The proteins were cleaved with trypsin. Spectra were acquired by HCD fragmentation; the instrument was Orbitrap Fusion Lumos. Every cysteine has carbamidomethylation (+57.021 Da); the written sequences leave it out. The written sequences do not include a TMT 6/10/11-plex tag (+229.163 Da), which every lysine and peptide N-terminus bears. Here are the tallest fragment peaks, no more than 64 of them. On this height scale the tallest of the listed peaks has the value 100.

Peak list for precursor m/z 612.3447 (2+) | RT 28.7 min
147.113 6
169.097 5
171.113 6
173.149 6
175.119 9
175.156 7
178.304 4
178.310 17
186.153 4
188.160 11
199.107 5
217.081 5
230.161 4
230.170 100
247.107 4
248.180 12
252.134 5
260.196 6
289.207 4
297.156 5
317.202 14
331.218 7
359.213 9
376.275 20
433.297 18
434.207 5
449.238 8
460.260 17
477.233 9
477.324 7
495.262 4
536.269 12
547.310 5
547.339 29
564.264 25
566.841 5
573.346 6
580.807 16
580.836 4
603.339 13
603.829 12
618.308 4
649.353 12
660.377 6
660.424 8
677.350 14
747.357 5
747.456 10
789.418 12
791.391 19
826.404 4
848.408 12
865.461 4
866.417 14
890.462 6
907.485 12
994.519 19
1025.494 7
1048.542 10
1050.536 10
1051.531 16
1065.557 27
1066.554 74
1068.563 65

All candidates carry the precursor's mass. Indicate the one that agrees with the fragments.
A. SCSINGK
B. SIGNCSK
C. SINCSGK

A

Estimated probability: 99%
Fragment matches:
230.170	cleaved tag
547.339	y3
564.264	b3
376.275	y1
791.391	b5
433.297	y2
317.202	b1
677.350	b4
603.339	prec-H2O 2+
848.408	b6
907.485	y6
649.353	a4
603.829	prec-NH3 2+
536.269	a3
747.456	y5
477.233	b2
449.238	a2
660.424	y4
890.462	y6-NH3
289.207	a1